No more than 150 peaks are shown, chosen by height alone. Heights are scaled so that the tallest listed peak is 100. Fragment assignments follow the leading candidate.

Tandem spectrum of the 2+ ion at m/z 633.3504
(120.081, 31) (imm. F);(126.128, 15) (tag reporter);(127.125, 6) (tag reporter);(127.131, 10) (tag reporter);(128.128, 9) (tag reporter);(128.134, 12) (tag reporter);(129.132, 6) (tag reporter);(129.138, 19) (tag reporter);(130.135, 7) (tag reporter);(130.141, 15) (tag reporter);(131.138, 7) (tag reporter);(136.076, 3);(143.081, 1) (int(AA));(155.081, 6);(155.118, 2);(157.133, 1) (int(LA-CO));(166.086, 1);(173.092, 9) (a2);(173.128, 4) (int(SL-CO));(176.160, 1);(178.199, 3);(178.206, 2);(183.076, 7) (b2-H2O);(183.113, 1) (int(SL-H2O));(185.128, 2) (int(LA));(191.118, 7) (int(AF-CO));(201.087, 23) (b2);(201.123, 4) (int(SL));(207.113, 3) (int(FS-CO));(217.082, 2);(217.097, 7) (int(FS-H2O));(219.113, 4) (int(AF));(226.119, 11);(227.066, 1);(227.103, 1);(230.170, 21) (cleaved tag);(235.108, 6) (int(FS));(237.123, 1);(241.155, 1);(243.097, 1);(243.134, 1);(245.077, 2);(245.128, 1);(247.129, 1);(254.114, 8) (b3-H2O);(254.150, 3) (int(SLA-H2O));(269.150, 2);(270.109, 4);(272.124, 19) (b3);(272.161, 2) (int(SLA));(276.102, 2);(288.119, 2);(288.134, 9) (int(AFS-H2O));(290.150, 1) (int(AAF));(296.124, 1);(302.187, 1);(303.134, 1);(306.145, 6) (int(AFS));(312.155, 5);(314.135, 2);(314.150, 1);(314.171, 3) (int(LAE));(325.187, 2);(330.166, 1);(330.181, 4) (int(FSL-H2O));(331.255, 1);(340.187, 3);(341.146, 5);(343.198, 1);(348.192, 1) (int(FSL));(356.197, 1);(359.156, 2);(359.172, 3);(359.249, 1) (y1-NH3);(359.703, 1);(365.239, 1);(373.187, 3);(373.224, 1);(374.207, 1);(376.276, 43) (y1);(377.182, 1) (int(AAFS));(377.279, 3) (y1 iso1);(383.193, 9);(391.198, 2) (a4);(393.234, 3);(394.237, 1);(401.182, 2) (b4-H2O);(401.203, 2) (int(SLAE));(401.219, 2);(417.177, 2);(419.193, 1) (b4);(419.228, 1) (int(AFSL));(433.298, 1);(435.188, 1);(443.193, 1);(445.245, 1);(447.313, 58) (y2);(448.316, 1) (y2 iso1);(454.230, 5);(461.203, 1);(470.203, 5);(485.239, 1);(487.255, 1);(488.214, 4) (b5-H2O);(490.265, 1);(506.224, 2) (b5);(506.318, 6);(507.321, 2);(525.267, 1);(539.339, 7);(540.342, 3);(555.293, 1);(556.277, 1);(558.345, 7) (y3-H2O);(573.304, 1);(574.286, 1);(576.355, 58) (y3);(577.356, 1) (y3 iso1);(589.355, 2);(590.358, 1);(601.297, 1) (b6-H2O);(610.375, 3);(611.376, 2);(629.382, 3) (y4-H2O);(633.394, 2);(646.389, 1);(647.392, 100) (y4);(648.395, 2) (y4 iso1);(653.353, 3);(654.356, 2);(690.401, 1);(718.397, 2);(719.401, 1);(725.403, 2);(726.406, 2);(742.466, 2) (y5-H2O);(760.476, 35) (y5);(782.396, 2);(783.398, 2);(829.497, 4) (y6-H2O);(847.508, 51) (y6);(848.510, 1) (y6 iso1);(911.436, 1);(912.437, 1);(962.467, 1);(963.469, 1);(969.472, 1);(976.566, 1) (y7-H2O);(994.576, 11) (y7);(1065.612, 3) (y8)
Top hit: EAAFSLAEAK(tmt) (confidence 99%)
Chemical formula: C54[13C]4H93N12[15N]O18; Calculated monoisotopic mass: 1264.6866 Da; Bond coverage: 8 of 9; From protein: V-type proton ATPase subunit D (Atp6v1d, P57746); Position in protein: 64-73; Observed mass: 1264.686 Da

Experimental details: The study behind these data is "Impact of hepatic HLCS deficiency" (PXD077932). The specimen is from Mus musculus. Experimental condition: run type: fraction series; material: liver; genotype: Hlcs floxed; time: 24 h fasted; tmt mix: eGFP-injected control and iCre-injected Hlcs liver knockout; fraction: 21. Enzymatic digestion was performed using trypsin. Fragment spectra were generated by HCD and measured on Orbitrap Fusion Lumos.